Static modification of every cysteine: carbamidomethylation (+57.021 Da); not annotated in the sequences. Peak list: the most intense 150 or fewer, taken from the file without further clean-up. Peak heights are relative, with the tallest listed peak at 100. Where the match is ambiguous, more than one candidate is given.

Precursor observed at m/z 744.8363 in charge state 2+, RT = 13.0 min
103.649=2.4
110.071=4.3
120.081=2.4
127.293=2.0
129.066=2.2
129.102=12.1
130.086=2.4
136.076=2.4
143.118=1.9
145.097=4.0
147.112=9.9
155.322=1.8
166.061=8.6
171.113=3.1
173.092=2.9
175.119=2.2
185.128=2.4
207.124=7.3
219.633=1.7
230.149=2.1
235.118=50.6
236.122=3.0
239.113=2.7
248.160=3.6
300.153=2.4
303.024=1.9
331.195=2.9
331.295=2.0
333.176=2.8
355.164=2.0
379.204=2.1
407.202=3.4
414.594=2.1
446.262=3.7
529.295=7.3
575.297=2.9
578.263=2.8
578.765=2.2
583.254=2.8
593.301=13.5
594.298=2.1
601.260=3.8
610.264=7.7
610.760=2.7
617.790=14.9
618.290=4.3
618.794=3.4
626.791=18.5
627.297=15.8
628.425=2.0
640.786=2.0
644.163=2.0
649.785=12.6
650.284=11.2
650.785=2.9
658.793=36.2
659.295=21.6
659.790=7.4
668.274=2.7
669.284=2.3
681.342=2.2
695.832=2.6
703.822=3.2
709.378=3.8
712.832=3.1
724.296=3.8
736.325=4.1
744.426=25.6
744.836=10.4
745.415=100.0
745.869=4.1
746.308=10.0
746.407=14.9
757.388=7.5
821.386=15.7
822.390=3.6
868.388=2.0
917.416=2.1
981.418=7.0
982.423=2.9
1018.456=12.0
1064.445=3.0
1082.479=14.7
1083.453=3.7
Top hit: TAPHTCPMPTM(ox)TK
Estimated probability: 70%
Also possible: TAPHTCPM(ox)PTMTK, 30%
The site of the modification is ambiguous.
Taxon: Homo sapiens
Neutral mass: 1487.658 Da
Fragment annotation under the best match: Imm-H 110.071; y1-H2O+ 129.102; y1-NH3+ 130.086; a2+ 145.097; y1+ 147.112; b2+ 173.092; int. PH-CO 207.124; y2-H2O+ 230.149; int. PH 235.118; int. PH isotope 236.122; int. HT 239.113; y2+ 248.160; y3-CH4SO+ 331.195; b4+ 407.202; y5-CH4SO+ 529.295; y10-CH4SO++ 578.263; y10-CH4SO++ isotope 578.765; y5+ 593.301; y10-H2O++ 601.260; y10++ 610.264; y10++ isotope 610.760; y11-CH4SO++ 626.791; y11-CH4SO++ isotope 627.297; y11-H2O++ 649.785; y11-H2O++ isotope 650.284; y11-H2O++ 2nd isotope 650.785; y11++ 658.793; y11++ isotope 659.295; b6+ 668.274; p-CH4SO++ 712.832; p-NH3++ 736.325; p++ 744.836; y7-CH4SO+ 757.388; y7+ 821.386; y7+ isotope 822.390; y8-CH4SO+ 917.416; y8+ 981.418; y8+ isotope 982.423; y9-H2O+ 1064.445; y9+ 1082.479

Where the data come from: The sample was obtained from Homo sapiens. The sample: material: ejaculated spermatozoa. The proteins underwent trypsin digestion. Ion dissociation was performed by HCD.